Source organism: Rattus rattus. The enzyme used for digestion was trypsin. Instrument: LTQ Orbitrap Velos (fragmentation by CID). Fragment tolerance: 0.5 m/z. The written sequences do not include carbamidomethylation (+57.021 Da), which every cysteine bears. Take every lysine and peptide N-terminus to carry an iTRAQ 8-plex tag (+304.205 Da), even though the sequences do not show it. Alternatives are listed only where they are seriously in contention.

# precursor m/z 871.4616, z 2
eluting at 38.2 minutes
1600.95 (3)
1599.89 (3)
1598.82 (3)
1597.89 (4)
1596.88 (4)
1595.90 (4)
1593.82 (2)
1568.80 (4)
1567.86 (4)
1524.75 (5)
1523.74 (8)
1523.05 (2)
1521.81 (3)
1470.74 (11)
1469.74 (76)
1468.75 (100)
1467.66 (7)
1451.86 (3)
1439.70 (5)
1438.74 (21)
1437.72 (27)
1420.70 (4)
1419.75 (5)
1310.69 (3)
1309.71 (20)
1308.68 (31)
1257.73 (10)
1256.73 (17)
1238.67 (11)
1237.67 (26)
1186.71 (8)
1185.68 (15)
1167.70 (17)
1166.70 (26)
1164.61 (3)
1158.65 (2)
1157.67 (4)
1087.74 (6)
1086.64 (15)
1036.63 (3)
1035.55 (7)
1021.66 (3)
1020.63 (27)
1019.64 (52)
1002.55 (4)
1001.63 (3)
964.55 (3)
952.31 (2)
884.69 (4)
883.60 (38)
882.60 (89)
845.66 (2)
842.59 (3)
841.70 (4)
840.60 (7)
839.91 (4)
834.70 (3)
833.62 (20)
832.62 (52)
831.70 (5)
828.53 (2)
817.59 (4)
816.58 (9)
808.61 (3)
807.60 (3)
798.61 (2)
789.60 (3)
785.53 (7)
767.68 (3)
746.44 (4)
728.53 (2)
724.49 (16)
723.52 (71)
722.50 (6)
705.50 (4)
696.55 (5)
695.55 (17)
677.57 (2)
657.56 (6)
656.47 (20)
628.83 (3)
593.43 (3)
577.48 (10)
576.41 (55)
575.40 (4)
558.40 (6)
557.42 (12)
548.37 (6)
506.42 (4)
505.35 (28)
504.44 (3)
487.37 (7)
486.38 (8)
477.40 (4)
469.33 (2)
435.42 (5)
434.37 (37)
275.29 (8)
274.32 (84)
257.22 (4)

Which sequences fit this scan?
EAAFHPEVAPDVR (99%)

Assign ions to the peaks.
274.32 y2
486.38 y4
557.42 y5
656.47 y6
785.53 y7
882.60 y8
1019.64 y9
1166.70 y10
1237.67 y11
1308.68 y12
434.37 b1
505.35 b2
576.41 b3
723.52 b4
1086.64 b7
1185.68 b8
1256.73 b9
1468.75 b11
1567.86 b12
257.22 y2-NH3
469.33 y4-NH3
1001.63 y9-H2O
1002.55 y9-NH3
705.50 b4-H2O
477.40 a2
548.37 a3
695.55 a4
832.62 a5
1157.67 a8
435.42 b1 13C
506.42 b2 13C
577.48 b3 13C
657.56 y6 13C
724.49 b4 13C
883.60 y8 13C
1020.63 y9 13C
1087.74 b7 13C
1186.71 b8 13C
1238.67 y11 13C
1257.73 b9 13C
1309.71 y12 13C
1469.74 b11 13C
1568.80 b12 13C

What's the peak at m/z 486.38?
m/z 486.38 is labelled y4, which refers to the last 4 residues (PDVR), charge 1+.

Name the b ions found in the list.
b1, b2, b3, b4, b7, b8, b9, b11 and b12.